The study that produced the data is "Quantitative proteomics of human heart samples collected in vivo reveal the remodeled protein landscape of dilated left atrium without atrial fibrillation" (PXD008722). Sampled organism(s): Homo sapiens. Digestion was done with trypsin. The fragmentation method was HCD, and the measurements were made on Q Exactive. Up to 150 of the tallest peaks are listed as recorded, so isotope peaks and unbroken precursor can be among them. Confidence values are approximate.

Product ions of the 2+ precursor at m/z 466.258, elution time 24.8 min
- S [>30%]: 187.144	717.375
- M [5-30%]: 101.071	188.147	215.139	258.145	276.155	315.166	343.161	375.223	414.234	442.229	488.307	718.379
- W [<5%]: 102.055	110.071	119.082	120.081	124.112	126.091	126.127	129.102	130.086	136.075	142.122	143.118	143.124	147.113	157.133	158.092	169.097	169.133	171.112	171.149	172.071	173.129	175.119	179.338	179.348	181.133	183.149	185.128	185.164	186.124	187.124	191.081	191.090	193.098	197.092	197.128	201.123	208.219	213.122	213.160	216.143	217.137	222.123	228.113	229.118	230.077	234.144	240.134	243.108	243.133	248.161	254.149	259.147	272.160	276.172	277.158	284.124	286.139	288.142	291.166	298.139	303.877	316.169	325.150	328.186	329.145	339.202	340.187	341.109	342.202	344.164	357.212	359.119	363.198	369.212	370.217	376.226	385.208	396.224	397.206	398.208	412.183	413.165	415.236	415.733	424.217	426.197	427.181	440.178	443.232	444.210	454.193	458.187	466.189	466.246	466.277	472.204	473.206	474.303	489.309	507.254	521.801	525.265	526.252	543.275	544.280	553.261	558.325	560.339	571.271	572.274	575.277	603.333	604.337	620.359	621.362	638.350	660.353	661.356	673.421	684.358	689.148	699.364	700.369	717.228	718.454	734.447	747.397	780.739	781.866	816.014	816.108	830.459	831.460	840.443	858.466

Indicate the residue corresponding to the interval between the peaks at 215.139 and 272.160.
For a gap of 57.021, the match is glycine (G), with residue mass 57.021.

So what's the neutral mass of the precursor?
Take the m/z, subtract 1.00728, multiply what remains by 2, and you get 930.501 Da.

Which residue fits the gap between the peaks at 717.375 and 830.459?
gap=113.084; residue=leucine or isoleucine (L/I); residue mass=113.084

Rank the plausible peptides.
1. TIGGDLVEK - 99%

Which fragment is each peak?
187.144 is a2, 717.375 is y7, 718.379 is y7 isotope, 343.161 is internal IGGD, 276.155 is y2, 215.139 is b2, 258.145 is y2-H2O, 375.223 is y3, 188.147 is a2 isotope, 488.307 is y4, 129.102 is y1-H2O, 143.118 is internal IG-CO, 230.077 is internal GGD, 147.113 is y1, 660.353 is y6, 830.459 is y8, 130.086 is y1-NH3, 213.160 is internal LV, 229.118 is internal DL, 344.164 is internal IGGD isotope, 699.364 is y7-H2O, 286.139 is internal GDL, 444.210 is b5, 201.123 is internal DL-CO, 185.164 is internal LV-CO, 277.158 is y2 isotope, 426.197 is b5-H2O, 197.128 is b2-H2O, 661.356 is y6 isotope, 831.460 is y8 isotope, 376.226 is y3 isotope, 603.333 is y5, 272.160 is b3, 489.309 is y4 isotope, 171.112 is internal IG, 342.202 is internal LVE, 102.055 is E immonium, 216.143 is b2 isotope, 357.212 is y3-H2O, 259.147 is y2-H2O isotope, 385.208 is internal GDLV, 415.733 is y8²⁺, 700.369 is y7-H2O isotope, 254.149 is b3-H2O, 328.186 is internal DLV, 604.337 is y5 isotope, 638.350 is b7-H2O